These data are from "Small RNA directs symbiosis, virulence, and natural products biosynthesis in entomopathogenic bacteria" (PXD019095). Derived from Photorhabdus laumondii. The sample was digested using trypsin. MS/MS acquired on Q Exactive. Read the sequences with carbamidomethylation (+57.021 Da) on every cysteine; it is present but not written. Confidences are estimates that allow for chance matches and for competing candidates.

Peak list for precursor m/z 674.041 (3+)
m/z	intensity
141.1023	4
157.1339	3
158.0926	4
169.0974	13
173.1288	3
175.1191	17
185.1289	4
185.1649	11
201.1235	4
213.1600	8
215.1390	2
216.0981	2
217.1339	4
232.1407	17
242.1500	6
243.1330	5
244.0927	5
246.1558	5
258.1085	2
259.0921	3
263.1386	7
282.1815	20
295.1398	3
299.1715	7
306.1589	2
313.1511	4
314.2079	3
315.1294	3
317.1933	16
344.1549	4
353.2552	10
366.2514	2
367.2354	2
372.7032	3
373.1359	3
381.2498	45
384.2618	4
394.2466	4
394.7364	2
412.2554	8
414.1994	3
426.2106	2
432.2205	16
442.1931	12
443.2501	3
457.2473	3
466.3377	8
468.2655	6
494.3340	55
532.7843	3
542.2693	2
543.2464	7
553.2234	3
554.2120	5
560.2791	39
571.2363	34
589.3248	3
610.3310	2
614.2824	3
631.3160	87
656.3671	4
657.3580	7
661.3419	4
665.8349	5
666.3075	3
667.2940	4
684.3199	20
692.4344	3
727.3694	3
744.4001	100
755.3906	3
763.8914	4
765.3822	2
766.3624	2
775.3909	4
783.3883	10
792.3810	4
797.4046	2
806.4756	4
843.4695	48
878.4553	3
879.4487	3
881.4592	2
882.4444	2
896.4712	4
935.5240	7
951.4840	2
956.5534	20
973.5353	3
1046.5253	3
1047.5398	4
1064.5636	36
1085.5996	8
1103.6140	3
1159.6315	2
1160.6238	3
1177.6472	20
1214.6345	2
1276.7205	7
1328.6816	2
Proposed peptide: PALVIPTNEELVIAQDAAR (99%)
Modified residues: none
Monoisotopic mass: 2019.1001 Da
Intensity explained: 79%
Bonds covered: 16 of 18
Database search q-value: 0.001
From protein: Acetate kinase (ackA, Q7N2I1)
Residues the ladder does not order: P1-A2, P6-T7
Peak annotations:
  141.1023 a2
  157.1339 internal-AL-28
  158.0926 y1-17
  169.0974 b2
  175.1191 y1
  185.1289 internal-AL
  185.1649 internal-LV-28
  213.1600 internal-LV
  215.1390 internal-EL-28
  216.0981 internal-TN
  243.1330 internal-EL
  244.0927 internal-NE
  246.1558 y2
  258.1085 internal-DAA
  259.0921 internal-EE
  282.1815 b3
  295.1398 internal-PTN-18
  313.1511 internal-PTN
  315.1294 internal-AQD
  317.1933 y3
  353.2552 a4
  372.7032 y7(2+)
  373.1359 internal-NEE
  381.2498 b4
  412.2554 internal-VIAQ
  432.2205 y4
  442.1931 internal-PTNE
  466.3377 a5
  494.3340 b5
  542.2693 y5-18
  560.2791 y5
  571.2363 internal-PTNEE
  631.3160 y6
  684.3199 internal-PTNEEL
  692.4344 b7
  727.3694 y7-17
  744.4001 y7
  763.8914 y14(2+)
  806.4756 b8
  843.4695 y8
  935.5240 b9
  956.5534 y9
  1047.5398 b10-17
  1064.5636 b10
  1085.5996 y10
  1159.6315 b11-18
  1160.6238 b11-17
  1177.6472 b11
  1214.6345 y11
  1276.7205 b12
  1328.6816 y12